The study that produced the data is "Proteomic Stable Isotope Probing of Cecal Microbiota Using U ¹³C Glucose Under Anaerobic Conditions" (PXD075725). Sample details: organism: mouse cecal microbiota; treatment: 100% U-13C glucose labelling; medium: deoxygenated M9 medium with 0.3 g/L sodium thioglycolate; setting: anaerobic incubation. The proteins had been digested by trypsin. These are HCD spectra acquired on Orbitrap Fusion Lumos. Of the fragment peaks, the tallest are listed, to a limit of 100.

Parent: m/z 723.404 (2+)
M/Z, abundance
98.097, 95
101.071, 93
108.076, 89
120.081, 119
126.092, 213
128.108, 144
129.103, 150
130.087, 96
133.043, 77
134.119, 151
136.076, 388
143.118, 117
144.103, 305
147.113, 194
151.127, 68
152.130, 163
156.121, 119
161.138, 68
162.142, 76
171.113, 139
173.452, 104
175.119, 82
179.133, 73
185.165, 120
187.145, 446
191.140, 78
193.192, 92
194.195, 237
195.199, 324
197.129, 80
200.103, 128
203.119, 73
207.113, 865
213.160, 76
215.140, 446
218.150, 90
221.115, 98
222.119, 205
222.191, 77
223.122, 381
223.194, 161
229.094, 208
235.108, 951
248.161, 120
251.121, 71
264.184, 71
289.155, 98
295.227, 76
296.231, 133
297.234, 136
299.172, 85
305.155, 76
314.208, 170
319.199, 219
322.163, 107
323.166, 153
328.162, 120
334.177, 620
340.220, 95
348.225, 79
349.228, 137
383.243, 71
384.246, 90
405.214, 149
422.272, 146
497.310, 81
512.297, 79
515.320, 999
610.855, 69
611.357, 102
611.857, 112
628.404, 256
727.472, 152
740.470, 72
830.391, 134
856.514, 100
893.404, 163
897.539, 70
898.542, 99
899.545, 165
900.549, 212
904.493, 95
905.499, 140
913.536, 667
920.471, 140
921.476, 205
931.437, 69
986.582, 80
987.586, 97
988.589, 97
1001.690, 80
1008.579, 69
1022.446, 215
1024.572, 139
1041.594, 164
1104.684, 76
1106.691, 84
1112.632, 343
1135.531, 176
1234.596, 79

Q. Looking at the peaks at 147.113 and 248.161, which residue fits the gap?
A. Measured gap 101.048 versus residue mass 101.048: a match to threonine (T).

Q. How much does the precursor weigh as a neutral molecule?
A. 1444.793 Da = 2 × (m/z − 1.00728).

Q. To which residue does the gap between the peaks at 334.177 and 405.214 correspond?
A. Gap of 71.037 observed, consistent with residue mass 71.037 for alanine (A).

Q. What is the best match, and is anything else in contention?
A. AYVAQGEVLPVATK
P(correct): 99%

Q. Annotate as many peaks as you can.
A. Imm-Q (101.07), y1-H2O (129.10), y1-NH3 (130.09), Imm-Y (136.08), y1 (147.11), a2 (207.11), b2 (235.11), y2 (248.16), int. VAQ (299.17), y3 (319.20), b3 (334.18), b4 (405.21), y5-H2O (497.31), y10-H2O 2+ (512.30), y5 (515.32), y6 (628.40), y7 (727.47), y8 (856.51), y9 (913.54), y10-NH3 (1024.57), y10 (1041.59), y11 (1112.63)

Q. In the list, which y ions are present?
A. y1, y2, y3, y5, y6, y7, y8, y9, y10 and y11.